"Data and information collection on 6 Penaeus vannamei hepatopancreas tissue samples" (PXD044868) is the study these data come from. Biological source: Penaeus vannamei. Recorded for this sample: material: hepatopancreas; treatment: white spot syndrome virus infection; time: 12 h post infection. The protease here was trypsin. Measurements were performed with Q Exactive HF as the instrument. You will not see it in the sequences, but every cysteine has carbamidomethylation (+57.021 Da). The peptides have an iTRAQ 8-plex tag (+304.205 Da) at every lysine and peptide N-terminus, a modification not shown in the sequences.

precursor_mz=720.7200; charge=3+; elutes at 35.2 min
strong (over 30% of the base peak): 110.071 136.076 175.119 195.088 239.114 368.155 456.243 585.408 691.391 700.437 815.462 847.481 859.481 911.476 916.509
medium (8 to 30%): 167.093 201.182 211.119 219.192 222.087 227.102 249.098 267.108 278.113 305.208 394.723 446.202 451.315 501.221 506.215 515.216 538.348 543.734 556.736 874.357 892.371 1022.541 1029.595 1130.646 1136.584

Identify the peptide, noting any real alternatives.
* GTIDPAYNIPEM[+15.9949]SK - almost certain

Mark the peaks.
136.076 Y immonium | 446.202 internal-PAYN | 451.315 y1 | 456.243 y5++ | 538.348 y2 | 691.391 b4 | 847.481 y5-CH4SO | 859.481 b6 | 911.476 y5 | 1022.541 b7 | 1136.584 b8